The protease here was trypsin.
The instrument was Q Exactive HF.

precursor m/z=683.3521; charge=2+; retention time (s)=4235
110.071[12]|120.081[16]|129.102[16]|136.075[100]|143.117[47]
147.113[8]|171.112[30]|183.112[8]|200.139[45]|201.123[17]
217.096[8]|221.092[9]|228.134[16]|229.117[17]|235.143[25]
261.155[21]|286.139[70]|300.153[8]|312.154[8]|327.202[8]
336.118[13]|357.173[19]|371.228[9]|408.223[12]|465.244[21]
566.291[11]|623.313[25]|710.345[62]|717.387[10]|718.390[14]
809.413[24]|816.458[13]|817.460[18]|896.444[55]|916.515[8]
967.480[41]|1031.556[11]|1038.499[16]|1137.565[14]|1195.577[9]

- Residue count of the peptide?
  15 residues in total.

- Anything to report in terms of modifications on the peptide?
  No, none.

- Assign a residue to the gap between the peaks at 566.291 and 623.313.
  The interval measures 57.022 and matches glycine (G), residue mass 57.021.

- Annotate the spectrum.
  120.081 imm. F; 129.102 y1-H2O; 143.117 a2; 147.113 y1; 171.112 b2; 201.123 int ID-CO; 229.117 int ID; 261.155 y3; 286.139 b3; 300.153 int DLA; 371.228 int LASV; 408.223 y4; 465.244 y5; 566.291 y6; 623.313 y7; 710.345 y8; 809.413 y9; 896.444 y10; 967.480 y11

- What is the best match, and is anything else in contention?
  1) GIDLASVSGTGFGGK (firm, 99%)

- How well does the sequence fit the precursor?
  The computed m/z is 683.3541; the error is therefore -2.9 ppm.

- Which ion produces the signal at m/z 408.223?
  m/z 408.223 corresponds to y4, i.e. the last 4 residues (FGGK), charge 1+.